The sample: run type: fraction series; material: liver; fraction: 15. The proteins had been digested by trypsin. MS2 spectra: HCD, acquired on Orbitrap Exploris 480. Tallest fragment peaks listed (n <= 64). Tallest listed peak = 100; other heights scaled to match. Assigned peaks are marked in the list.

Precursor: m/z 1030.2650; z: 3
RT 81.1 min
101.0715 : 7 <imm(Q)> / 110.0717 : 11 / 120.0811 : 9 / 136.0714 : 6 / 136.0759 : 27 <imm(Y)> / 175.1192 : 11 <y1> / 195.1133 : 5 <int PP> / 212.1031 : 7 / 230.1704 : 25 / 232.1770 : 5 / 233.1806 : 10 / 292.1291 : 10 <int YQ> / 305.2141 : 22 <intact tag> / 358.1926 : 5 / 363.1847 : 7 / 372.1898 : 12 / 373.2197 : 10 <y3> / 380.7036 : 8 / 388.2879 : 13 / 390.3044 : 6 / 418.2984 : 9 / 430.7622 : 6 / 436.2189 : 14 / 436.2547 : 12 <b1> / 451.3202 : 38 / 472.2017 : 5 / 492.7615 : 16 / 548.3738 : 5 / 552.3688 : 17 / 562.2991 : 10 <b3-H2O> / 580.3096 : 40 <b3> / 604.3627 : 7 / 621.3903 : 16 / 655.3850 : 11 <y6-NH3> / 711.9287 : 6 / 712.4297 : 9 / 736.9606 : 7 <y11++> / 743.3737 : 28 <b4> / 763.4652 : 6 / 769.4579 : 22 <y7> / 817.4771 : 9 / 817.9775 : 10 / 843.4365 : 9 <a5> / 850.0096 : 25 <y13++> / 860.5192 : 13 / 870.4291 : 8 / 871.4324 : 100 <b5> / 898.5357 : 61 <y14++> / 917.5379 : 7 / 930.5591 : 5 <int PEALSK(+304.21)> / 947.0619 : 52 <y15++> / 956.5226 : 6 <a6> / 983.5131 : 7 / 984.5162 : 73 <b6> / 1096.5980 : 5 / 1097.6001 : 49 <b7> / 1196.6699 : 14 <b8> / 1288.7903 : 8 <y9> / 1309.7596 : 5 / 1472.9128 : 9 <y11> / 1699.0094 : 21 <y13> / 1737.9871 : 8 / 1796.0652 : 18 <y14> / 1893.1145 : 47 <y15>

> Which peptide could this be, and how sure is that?
(+304.21)-MGSYQLLVPPPEALSK(+304.21)PLSVPTR - very strong

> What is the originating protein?
Alanine--glyoxylate aminotransferase (Agxt, O35423), residues 23 to 45.

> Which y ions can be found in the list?
y1, y3, y7, y9, y11, y13, y14 and y15.

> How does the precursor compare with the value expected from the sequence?
The calculated m/z equals 1030.2623; accordingly, the error equals +2.6 ppm.

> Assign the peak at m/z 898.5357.
The ion y14++ accounts for m/z 898.5357: the last 14 residues (PPEALSKPLSVPTR), charge 2+.